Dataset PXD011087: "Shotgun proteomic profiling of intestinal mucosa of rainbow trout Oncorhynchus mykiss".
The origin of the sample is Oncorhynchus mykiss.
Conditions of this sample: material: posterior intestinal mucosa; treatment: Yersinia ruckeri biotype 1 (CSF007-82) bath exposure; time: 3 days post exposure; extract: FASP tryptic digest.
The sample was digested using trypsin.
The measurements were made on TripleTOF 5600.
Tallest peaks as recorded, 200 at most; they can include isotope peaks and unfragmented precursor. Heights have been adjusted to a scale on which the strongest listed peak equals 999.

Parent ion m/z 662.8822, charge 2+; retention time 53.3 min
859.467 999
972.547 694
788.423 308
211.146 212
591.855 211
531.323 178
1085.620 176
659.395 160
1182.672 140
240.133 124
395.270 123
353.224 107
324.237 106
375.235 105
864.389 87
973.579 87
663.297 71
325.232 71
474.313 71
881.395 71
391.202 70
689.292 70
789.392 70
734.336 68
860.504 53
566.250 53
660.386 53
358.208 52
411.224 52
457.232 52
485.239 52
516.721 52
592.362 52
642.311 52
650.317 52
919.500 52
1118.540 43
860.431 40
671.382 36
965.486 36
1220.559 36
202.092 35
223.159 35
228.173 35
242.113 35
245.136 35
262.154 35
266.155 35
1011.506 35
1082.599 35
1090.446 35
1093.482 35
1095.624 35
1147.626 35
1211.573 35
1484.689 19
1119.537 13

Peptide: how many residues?
Number of residues: 13.

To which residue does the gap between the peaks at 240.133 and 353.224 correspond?
Measured gap 113.091 versus residue mass 113.084: a match to leucine or isoleucine (L/I).

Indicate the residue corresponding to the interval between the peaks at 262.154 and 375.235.
The difference is 113.081, which corresponds to leucine or isoleucine (L/I), residue mass 113.084.

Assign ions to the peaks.
- y2 +SR, 262.154
- y3 +L, 375.235
- y4 +V, 474.313
- y5 +G, 531.323
- y6 +Q, 659.395
- y7 +E, 788.423
- y8 +A, 859.467
- y9 +L, 972.547
- y10 +L, 1085.620
- y11 +P, 1182.672
- y11(2+), 591.855
- b3 +AAP, 240.133
- b4 +L, 353.224
- y3-17, 358.208
- int(PL), 211.146
- y11(2+) iso1, 592.362

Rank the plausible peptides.
1. AAPLLAEQGVLSR: confident

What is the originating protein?
Neutral cholesterol ester hydrolase 1a (A0A8C7R4U3), residues 342 to 354 (shared; other genes: 3).

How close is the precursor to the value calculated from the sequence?
Expected m/z 662.8828; deviation -0.9 ppm.